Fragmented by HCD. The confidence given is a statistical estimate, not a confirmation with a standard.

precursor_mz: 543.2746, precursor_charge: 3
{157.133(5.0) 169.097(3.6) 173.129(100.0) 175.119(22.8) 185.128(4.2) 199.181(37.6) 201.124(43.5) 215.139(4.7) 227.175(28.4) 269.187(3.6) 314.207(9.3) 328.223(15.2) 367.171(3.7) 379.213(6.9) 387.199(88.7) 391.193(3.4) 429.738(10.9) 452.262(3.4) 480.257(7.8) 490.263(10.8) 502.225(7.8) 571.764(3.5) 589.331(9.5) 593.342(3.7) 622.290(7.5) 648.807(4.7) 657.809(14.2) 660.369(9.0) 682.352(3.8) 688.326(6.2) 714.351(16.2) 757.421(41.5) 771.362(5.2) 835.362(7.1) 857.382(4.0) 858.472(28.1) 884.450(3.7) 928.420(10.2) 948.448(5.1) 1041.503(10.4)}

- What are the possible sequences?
  SLIATGHLM(ox)SVDPDR [confident]

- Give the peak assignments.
  int. IA-CO (157.13) | a2 (173.13) | y1 (175.12) | int. IA (185.13) | int. LI-CO (199.18) | b2 (201.12) | int. LI (227.18) | b3 (314.21) | int. ATGH (367.17) | y3 (387.20) | y4 (502.23) | y10++ (571.76) | y11++ (622.29) | y12-H2O++ (648.81) | y12++ (657.81) | y13-CH4SO++ (682.35) | y6 (688.33) | y13++ (714.35) | y7-CH4SO (771.36) | y7 (835.36) | y8-CH4SO (884.45) | y8 (948.45)

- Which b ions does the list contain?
  b2 and b3.